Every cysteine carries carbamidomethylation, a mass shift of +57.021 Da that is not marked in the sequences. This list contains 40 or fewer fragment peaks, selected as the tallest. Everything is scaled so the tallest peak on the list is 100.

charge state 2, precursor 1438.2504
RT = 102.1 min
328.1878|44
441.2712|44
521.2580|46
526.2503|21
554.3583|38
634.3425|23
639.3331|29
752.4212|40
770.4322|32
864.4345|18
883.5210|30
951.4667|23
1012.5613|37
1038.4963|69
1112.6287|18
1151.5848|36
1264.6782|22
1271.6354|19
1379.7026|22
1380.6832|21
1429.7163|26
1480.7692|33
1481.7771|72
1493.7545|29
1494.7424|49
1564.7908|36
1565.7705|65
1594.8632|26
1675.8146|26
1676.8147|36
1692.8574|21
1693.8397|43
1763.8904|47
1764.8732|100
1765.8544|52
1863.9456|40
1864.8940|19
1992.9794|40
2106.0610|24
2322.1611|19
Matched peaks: 521.2580 = y5 | 634.3425 = y6 | 864.4345 = y8 | 951.4667 = y9 | 1038.4963 = y10 | 1151.5848 = y11 | 1264.6782 = y12 | 1379.7026 = y13 | 1494.7424 = y14 | 1565.7705 = y15 | 1693.8397 = y16 | 1764.8732 = y17 | 1863.9456 = y18 | 1992.9794 = y19 | 2106.0610 = y20 | 2322.1611 = y22 | 328.1878 = b3 | 441.2712 = b4 | 554.3583 = b5 | 770.4322 = b7 | 883.5210 = b8 | 1012.5613 = b9 | 1675.8146 = y16-H2O | 1676.8147 = y16-NH3 | 752.4212 = b7-H2O | 1429.7163 = parent-NH3++
Putative peptide: DLVLLSEIEVAQAN[+0.9840]DIISSTEISSAEK
Match confidence: 0.75
Lower-ranked matches: DLVLLSEIEVAQ[+0.9840]ANDIISSTEISSAEK (0.05)
Protein match: Microtubule-associated protein 4 (MAP4, P27816); Location: 409-435; Species: Homo sapiens

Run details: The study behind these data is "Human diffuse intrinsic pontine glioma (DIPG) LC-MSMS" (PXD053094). Biological source: Homo sapiens. Sample details: material: anti-Flag immunoprecipitate from whole-cell lysate; extract: Flag affinity pull-down, SDS-PAGE gel bands. Cleavage enzyme: trypsin. Which instrument and fragmentation? Q Exactive HF and HCD.